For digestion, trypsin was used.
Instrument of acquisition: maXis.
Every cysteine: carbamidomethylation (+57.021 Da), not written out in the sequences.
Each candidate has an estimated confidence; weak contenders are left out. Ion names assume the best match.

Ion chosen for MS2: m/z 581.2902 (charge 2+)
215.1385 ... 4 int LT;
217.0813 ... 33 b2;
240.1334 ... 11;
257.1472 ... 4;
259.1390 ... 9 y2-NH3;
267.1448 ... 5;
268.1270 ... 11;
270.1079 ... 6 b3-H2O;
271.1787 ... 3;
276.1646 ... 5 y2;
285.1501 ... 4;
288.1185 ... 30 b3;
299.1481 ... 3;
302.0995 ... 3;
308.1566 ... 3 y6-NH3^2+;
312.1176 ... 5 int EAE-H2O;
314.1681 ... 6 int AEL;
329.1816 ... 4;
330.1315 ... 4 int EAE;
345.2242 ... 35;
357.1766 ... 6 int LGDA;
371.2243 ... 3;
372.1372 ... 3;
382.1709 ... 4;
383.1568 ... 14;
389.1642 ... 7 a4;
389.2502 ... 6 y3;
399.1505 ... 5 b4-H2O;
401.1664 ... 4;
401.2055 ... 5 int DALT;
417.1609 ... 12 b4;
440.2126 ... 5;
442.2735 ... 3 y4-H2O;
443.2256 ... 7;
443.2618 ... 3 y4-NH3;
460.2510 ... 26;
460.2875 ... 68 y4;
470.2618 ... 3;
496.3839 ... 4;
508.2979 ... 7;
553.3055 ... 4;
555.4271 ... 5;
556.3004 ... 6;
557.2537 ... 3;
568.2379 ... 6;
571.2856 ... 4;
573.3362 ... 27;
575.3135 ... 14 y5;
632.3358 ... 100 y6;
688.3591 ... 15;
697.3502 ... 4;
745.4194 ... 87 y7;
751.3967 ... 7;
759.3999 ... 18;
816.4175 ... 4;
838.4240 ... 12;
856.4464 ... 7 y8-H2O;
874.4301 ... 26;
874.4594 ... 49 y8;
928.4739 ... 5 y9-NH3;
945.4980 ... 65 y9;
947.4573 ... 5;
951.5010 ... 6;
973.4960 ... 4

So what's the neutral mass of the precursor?
Applying (m/z − 1.00728) × 2 yields 1160.566 Da.

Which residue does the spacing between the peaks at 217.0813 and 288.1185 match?
Difference 71.0372, in line with alanine (A) (residue mass 71.0371).

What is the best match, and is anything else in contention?
SEAELGDALTR (99%)

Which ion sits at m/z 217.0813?
At m/z 217.0813 the ion is b2, which denotes the first 2 residues (SE), charge 1+.